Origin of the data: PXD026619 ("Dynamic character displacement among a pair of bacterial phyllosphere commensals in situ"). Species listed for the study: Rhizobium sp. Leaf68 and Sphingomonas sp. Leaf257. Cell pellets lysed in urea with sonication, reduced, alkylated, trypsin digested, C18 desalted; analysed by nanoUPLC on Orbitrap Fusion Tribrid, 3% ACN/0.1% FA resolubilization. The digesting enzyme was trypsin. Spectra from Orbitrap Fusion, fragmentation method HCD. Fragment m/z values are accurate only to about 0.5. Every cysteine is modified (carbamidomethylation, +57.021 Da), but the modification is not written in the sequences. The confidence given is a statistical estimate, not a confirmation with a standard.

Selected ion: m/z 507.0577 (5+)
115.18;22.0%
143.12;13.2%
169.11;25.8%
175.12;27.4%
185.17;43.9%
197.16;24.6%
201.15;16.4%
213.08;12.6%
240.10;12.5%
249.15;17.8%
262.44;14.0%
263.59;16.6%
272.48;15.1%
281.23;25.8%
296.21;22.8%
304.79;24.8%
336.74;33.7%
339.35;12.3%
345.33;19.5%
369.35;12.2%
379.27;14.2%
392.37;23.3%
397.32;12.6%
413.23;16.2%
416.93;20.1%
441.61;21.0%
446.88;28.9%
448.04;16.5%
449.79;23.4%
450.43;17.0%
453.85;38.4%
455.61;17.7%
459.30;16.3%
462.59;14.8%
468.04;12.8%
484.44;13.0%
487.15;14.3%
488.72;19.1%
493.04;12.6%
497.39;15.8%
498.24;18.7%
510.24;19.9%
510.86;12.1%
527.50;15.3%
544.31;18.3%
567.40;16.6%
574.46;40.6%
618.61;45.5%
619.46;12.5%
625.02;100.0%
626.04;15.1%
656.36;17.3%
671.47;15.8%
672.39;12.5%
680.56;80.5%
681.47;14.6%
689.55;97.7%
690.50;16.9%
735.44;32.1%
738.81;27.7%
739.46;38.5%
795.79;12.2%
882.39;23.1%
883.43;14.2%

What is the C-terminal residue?
Arginine, written R.

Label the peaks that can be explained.
175.12 is y1+ +R, 413.23 is y3+ +TH, 735.44 is y6+ +GHQ, 882.39 is y7+ +F, 574.46 is y10++ +GAH, 625.02 is y11++ +T, 689.55 is y12++ +E, 738.81 is y13++ +V, 795.79 is y14++ +L, 143.12 is b2+ +AA, 240.10 is b3+ +P, 339.35 is b4+ +V, 115.18 is a2+, 883.43 is y7+ 13C

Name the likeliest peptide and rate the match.
AAPVVTM(ox)QQLVETGAHFGHQTHR
Match probability: 99%

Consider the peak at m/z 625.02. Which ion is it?
The m/z 625.02 peak is y11++, meaning the last 11 residues (TGAHFGHQTHR), charge 2+.

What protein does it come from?
Small ribosomal subunit protein uS2 (rpsB, A0A7Y7UQT3, Sphingomonas sanguinis), residues 2 to 24.

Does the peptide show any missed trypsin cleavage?
It has none.

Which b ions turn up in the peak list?
b2, b3 and b4.